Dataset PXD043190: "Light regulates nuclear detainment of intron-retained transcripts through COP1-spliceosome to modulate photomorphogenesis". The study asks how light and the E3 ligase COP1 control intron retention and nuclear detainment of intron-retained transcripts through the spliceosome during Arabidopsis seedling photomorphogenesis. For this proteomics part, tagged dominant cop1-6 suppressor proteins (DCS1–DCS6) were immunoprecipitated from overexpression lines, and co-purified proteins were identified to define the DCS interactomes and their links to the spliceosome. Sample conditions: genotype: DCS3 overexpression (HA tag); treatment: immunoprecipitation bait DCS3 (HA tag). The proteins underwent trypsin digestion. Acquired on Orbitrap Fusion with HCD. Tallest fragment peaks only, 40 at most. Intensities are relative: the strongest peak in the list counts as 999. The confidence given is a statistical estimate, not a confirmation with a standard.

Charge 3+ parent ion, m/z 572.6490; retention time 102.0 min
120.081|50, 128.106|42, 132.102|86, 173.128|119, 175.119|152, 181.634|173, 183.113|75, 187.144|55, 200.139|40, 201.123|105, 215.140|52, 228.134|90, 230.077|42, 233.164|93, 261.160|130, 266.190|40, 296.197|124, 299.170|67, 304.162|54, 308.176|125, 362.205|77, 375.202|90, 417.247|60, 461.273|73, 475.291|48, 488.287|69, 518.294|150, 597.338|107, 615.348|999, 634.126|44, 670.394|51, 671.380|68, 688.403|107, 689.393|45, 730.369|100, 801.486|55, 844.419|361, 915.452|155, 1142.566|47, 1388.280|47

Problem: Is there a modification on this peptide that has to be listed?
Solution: No, nothing to report.

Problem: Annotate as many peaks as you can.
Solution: 175.119 y1 +R; 304.162 y2 +E; 417.247 y3 +I; 518.294 y4 +T; 615.348 y5 +P; 308.176 y5^2; 730.369 y6 +D; 844.419 y7 +N; 915.452 y8 +A; 1142.566 y10 +NL; 201.123 b2 +VT; 461.273 b4 +LF; 688.403 b6 +LN; 801.486 b7 +L; 597.338 y5-18; 299.170 y5-18^2; 183.113 b2-18; 296.197 b3-18; 670.394 b6-18; 671.380 b6-17; 173.128 a2; 187.144 int TL-28; 200.139 int LN-28; 215.140 int TL; 228.134 int LN; 230.077 int ND; 233.164 int LF-28; 261.160 int LF; 362.205 int TLF; 375.202 int FLN; 475.291 int TLFL; 488.287 int LFLN; 120.081 imm. F

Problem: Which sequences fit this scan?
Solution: VTLFLNLANDPTIER - confident

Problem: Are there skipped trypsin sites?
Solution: It has none.

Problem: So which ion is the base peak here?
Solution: At m/z 615.348 the ion is y5, which denotes the last 5 residues (PTIER), charge 1+.

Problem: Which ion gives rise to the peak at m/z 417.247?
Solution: At m/z 417.247: y3, corresponding to the last 3 residues (IER), charge 1+.